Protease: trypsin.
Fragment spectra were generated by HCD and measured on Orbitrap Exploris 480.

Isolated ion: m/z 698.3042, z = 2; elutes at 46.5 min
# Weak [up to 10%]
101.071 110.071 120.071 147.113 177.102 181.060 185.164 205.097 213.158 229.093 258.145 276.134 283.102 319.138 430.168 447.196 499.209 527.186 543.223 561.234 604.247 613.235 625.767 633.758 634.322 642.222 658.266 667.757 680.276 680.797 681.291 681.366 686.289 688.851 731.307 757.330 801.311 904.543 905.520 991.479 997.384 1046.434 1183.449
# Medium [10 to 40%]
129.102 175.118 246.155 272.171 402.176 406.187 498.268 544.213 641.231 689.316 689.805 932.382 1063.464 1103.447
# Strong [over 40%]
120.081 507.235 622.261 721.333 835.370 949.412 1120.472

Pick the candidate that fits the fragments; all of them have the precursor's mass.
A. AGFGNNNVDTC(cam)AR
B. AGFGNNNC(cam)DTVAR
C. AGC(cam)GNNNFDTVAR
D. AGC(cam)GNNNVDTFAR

The answer is A, AGFGNNNVDTC(cam)AR. b and y ions that find a matching peak: 13 for A, 10 for B, 2 for C and 2 for D.

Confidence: confident, 99%
Fragment matches:
a2: 101.07
imm(F): 120.08
y1: 175.12
int(GF-CO): 177.10
int(GF): 205.10
int(NN): 229.09
y2: 246.16
b3: 276.13
int(FGN): 319.14
y3: 406.19
b5-NH3: 430.17
b5: 447.20
y4: 507.24
b6-H2O: 543.22
b6-NH3: 544.21
b6: 561.23
y5-H2O: 604.25
y5: 622.26
y11-NH3^2: 625.77
b7-NH3: 658.27
y6: 721.33
b8-NH3: 757.33
y7: 835.37
y8-NH3: 932.38
y8: 949.41
y9-NH3: 1046.43
y9: 1063.46
y10-NH3: 1103.45
y10: 1120.47